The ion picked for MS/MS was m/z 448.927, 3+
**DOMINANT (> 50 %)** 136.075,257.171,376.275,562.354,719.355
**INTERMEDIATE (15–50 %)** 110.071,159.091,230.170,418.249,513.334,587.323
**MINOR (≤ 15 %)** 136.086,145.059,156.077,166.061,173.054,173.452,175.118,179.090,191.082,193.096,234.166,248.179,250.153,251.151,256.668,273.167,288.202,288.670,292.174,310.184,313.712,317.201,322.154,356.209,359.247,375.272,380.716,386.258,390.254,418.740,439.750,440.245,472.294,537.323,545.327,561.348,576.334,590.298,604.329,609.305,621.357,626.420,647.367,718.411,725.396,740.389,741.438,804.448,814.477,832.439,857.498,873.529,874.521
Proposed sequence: [TMT6plex]-STWDIHK[TMT6plex]
Confidence in the match: firm
Chemical formula: C56[13C]8H99N13[15N]2O16
Monoisotopic mass: 1343.7603 Da
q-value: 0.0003
Stretches of unproven order: none
Ions assigned: 376.275 is y1, 513.334 is y2, 257.171 is y2 2+, 626.420 is y3, 313.712 is y3 2+, 741.438 is y4, 317.201 is b1, 418.249 is b2, 604.329 is b3, 719.355 is b4, 832.439 is b5, 359.247 is y1-NH3, 390.254 is a2, 576.334 is a3, 804.448 is a5, 251.151 is internal-IH, 110.071 is imm H, 159.091 is imm W, 230.170 is tag ion

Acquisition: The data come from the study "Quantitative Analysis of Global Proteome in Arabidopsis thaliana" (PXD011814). The sample comes from Arabidopsis thaliana. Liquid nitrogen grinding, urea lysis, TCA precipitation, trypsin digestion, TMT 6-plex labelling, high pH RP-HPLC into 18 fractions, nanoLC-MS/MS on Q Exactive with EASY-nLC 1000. Sample conditions: material: seedling. For digestion, trypsin was used. Run on Q Exactive, fragmented with HCD.